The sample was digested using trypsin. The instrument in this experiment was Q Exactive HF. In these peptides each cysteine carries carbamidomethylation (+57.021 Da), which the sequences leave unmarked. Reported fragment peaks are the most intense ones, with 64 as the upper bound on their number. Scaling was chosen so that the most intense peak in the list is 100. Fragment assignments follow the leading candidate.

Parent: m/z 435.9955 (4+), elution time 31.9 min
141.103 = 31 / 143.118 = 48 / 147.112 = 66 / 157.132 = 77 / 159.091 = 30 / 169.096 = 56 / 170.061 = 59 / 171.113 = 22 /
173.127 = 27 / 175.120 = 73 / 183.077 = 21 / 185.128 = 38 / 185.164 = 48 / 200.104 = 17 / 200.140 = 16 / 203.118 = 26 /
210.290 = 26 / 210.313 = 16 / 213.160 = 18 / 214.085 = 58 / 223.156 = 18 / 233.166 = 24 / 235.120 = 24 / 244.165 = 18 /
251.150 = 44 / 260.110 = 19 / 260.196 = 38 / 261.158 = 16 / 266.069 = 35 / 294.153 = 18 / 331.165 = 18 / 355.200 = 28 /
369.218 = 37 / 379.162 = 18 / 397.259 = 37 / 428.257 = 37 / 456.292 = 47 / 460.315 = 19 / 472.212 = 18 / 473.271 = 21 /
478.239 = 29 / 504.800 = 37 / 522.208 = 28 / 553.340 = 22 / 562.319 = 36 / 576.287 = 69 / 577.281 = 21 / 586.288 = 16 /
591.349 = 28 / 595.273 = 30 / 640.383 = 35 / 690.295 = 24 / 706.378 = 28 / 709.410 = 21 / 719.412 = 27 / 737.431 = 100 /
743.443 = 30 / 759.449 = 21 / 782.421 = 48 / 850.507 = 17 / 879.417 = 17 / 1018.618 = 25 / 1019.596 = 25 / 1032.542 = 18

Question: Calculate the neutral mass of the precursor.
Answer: A neutral mass of 1739.953 Da follows from (m/z − 1.00728) × 4.

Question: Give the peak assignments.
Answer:
y1: 147.112
y2: 260.196
y3: 397.259
y5: 553.340
y6: 640.383
y7: 737.431
y7²⁺: 369.218
y8: 850.507
y10: 1018.618
b2: 185.128
y7-H2O: 719.412
y13-NH3²⁺: 706.378
a2: 157.132
int. LPSG: 355.200
int. PSGVH: 478.239

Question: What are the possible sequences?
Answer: LAQCLHPALPSGVHLK, 99%

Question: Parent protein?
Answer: Protein DOP1B (DOP1B, Q9Y3R5), residues 67 to 82.